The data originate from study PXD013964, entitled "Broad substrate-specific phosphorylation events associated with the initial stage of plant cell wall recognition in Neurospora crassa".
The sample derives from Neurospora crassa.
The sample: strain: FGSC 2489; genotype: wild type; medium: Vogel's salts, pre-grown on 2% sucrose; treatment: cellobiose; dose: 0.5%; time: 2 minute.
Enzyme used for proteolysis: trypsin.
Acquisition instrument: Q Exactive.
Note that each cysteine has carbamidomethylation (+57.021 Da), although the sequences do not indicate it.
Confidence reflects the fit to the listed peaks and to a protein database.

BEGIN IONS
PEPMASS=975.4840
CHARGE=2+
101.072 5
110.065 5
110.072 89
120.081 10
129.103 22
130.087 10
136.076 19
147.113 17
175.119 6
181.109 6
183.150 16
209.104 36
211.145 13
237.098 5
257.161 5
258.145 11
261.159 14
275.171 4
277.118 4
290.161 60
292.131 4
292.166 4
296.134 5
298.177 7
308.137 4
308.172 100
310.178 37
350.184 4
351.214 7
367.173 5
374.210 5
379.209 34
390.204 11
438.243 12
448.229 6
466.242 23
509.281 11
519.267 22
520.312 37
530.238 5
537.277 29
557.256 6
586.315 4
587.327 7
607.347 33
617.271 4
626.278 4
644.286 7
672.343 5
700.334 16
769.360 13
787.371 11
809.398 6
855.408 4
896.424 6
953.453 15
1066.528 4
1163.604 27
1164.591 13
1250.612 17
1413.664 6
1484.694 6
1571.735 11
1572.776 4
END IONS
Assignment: GIHASAYSPLGSSDSPLYK (confidence 0.99)
Modified residues: none | Elemental formula: C87H132N22O29 | Explained intensity: 85% | Backbone bonds with an ion: 14 of 18 | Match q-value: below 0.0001 | Source protein: Aldose reductase (gcy-3, Q7RY53) | Location: 220-238 | Taxon: Neurospora crassa
Matched peaks: b3 308.17, immonium H 110.07, b3-18 290.16, y2 310.18, y4 520.31, internal HA 209.10, b4 379.21, y5 607.35, b6 537.28, y11 1163.60, b5 466.24, y1-18 129.10, b6-18 519.27, immonium Y 136.08, y12 1250.61, y1 147.11, b7 700.33, internal PL-28 183.15, y9 953.45, b8-18 769.36, internal PL 211.15, a5 438.24, b8 787.37, a6 509.28, y15 1571.74, internal LGS 258.15, y1-17 130.09, internal SPL 298.18, a4 351.21, b5-18 448.23, internal PLGSSD 557.26, y13 1413.66, internal HA-28 181.11, y8 896.42, y7 809.40, internal HASA 367.17, internal HAS 296.13, a7 672.34, y10 1066.53, y2-18 292.17